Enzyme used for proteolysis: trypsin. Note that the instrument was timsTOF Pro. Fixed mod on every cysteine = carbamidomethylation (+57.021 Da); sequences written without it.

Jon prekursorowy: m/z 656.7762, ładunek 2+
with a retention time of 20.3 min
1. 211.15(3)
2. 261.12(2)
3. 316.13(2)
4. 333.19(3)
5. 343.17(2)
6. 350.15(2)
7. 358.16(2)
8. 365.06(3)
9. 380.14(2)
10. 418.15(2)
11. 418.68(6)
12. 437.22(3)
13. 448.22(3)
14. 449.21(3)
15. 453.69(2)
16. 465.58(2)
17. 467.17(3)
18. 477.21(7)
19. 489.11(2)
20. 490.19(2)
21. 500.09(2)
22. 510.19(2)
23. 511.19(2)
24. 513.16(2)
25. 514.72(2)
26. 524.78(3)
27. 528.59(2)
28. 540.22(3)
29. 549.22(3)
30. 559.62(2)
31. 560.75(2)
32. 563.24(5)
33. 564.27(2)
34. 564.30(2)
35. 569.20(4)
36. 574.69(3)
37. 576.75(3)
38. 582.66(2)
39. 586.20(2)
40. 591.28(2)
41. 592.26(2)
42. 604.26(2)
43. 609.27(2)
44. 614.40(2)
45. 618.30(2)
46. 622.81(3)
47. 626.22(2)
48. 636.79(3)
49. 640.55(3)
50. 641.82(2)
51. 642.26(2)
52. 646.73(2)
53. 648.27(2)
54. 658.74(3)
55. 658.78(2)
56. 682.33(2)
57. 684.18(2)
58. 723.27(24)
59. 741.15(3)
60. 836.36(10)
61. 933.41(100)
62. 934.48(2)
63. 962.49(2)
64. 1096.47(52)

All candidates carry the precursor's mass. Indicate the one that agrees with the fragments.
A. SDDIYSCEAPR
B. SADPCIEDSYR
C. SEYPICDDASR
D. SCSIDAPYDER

C. Matched b and y ions per candidate: 0 for A, 0 for B, 10 for C and 0 for D.

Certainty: 99%
Annotation: 333.19 y(3) | 380.14 b(3) | 418.68 y(7)++ | 448.22 y(4) | 477.21 b(4) | 540.22 y(9)-NH3++ | 563.24 y(5) | 604.26 y(10)-H2O++ | 723.27 y(6) | 836.36 y(7) | 933.41 y(8) | 1096.47 y(9)